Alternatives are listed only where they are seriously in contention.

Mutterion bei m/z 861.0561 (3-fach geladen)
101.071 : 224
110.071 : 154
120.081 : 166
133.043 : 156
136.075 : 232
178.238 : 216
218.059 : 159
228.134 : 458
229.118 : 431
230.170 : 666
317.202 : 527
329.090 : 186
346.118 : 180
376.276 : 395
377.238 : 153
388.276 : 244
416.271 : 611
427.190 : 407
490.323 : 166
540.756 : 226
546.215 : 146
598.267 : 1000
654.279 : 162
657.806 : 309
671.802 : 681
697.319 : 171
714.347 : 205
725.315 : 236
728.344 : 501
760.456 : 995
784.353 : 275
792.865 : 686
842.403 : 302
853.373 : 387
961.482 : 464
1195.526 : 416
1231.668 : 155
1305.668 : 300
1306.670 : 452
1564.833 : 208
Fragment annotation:
| m/z | ion |
|---|---|
| 654.279 | b5 |
| 725.315 | b6 +A |
| 853.373 | b7 +Q |
| 427.190 | b7^2 |
| 540.756 | b9^2 +LN |
| 1195.526 | b10 +D |
| 598.267 | b10^2 |
| 671.802 | b11^2 +F |
| 728.344 | b12^2 +L |
| 792.865 | b13^2 +E |
| 842.403 | b14^2 +V |
| 228.134 | y2-18 |
| 229.118 | y2-17 |
| 784.353 | b13-17^2 |
| 697.319 | a6 |
| 218.059 | internal GC(cam) |
| 346.118 | internal QGC(cam) |
| 101.071 | immonium Q |
| 110.071 | immonium H |
| 120.081 | immonium F |
| 133.043 | immonium C(cam) |
| 136.075 | immonium Y |
ID: HREAC(cam)AQLNDFLEVYGSQGC(cam)QV [0.90]
Elemental formula: C108H165N33O37S2
Error: -0.8 ppm
Matched intensity: 54%
Bond coverage: 9 of 21
From protein: C4a anaphylatoxin (A0ABI7YU38)
Position in protein: 1827-1848
Neutral mass: 2580.146 Da

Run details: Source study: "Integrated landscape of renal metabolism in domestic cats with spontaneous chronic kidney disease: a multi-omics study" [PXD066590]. Species sampled: Felis catus. Recorded for this sample: material: kidney medulla. The sample was digested using trypsin. Spectra from Orbitrap Fusion Lumos.